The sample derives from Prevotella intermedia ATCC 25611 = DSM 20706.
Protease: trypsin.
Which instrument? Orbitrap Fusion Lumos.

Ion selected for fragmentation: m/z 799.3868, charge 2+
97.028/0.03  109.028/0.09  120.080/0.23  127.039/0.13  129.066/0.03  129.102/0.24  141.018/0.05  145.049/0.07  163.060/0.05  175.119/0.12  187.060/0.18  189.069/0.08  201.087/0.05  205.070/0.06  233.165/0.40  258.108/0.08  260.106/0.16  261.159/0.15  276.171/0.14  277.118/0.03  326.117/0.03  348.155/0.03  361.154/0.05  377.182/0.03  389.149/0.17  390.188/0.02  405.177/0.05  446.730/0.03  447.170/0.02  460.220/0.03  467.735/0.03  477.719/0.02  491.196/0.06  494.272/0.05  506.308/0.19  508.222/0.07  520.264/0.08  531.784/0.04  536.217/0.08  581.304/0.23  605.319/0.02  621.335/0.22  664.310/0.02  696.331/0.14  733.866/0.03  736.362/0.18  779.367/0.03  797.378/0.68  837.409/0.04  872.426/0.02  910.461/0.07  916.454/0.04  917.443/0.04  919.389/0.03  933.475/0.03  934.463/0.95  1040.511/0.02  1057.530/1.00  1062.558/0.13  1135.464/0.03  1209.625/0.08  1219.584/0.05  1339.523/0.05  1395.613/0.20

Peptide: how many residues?
It contains 14 residues.

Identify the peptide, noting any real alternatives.
MGAEFKPTN(deam)DFALR [very strong, 99%]

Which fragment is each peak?
934.463 -> y8 | 120.080 -> immonium F | 621.335 -> y5 | 506.308 -> y4 | 736.362 -> y6 | 389.149 -> b4 | 260.106 -> b3 | 1062.558 -> y9 | 175.119 -> y1 | 189.069 -> b2 | 258.108 -> GAE internal | 1209.625 -> y10 | 536.217 -> b5 | 508.222 -> a5 | 405.177 -> GAEF internal | 361.154 -> a4 | 837.409 -> y7 | 916.454 -> y8-H2O | 917.443 -> y8-NH3 | 531.784 -> y9(2+) | 467.735 -> y8(2+) | 348.155 -> AEF internal | 733.866 -> y13(2+) | 664.310 -> b6 | 605.319 -> y10(2+)

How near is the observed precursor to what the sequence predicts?
Theoretical m/z 799.3876; mass error -1.0 ppm.

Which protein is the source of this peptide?
Hemin receptor (CTM53_00270, A0AAJ3VD80), residues 415 to 428.

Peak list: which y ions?
y1, y4, y5, y6, y7, y8, y9, y10 and y13.